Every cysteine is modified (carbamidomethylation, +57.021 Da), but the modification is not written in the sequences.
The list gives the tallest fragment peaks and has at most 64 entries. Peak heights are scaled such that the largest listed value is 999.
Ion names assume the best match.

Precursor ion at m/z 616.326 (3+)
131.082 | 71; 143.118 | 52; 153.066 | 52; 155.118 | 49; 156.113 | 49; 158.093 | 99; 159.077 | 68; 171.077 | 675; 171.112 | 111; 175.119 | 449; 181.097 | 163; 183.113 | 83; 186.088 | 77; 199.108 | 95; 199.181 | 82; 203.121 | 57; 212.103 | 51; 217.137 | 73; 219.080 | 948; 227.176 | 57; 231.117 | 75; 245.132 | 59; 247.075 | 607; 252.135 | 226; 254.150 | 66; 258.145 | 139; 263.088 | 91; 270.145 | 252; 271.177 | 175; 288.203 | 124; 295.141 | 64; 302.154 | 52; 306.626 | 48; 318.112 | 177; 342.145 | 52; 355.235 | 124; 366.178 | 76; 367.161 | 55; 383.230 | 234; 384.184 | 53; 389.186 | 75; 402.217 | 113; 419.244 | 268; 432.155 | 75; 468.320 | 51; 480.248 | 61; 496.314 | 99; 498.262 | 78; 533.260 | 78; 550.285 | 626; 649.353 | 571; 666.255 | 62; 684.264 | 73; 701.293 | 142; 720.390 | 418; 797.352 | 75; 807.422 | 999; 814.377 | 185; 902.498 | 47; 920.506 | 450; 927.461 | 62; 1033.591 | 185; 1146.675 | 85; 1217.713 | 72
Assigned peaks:
| m/z | ion |
|---|---|
| 131.082 | int. SA-CO |
| 143.118 | int. AV-CO |
| 158.093 | y1-NH3 |
| 159.077 | int. SA |
| 171.112 | int. AV |
| 175.119 | y1 |
| 181.097 | int. PT-H2O |
| 186.088 | int. AN |
| 199.108 | int. PT |
| 199.181 | int. LL-CO |
| 203.121 | int. VM-CO |
| 212.103 | int. NP |
| 217.137 | int. ML-CO |
| 219.080 | a2 |
| 227.176 | int. LL |
| 231.117 | int. VM |
| 245.132 | int. ML |
| 247.075 | b2 |
| 252.135 | int. PTA-H2O |
| 258.145 | int. SAV |
| 263.088 | int. MM |
| 270.145 | int. PTA |
| 271.177 | y2-NH3 |
| 288.203 | y2 |
| 302.154 | int. AVM |
| 318.112 | b3 |
| 383.230 | int. PTAL |
| 389.186 | int. SAVM |
| 402.217 | y3-NH3 |
| 419.244 | y3 |
| 432.155 | b4 |
| 496.314 | int. PTALL |
| 533.260 | y4-NH3 |
| 550.285 | y4 |
| 649.353 | y5 |
| 684.264 | b7-NH3 |
| 701.293 | b7 |
| 720.390 | y6 |
| 797.352 | b8-NH3 |
| 807.422 | y7 |
| 814.377 | b8 |
| 902.498 | y8-H2O |
| 920.506 | y8 |
| 927.461 | b9 |
| 1033.591 | y9 |
| 1146.675 | y10 |
| 1217.713 | y11 |
Peptide matches:
1. DMANPTALLLSAVMMLR (99%)
Modifications: none
Bond coverage: 14 of 16
Protein: Isocitrate dehydrogenase [NAD] subunit, mitochondrial (IDH3A, A0ABI7Z6N7)
Protein positions: 300-316
Species: Felis catus
Measured neutral mass: 1845.956 Da
Order not shown by the fragments: D1-M2, P5-T6

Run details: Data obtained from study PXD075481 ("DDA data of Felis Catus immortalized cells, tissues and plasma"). The specimen is from Felis catus. Conditions of this sample: material: brain tissue; health: healthy. Peptides were produced with trypsin as the protease. Peptides were fragmented with HCD and the spectra were recorded on Q Exactive HF.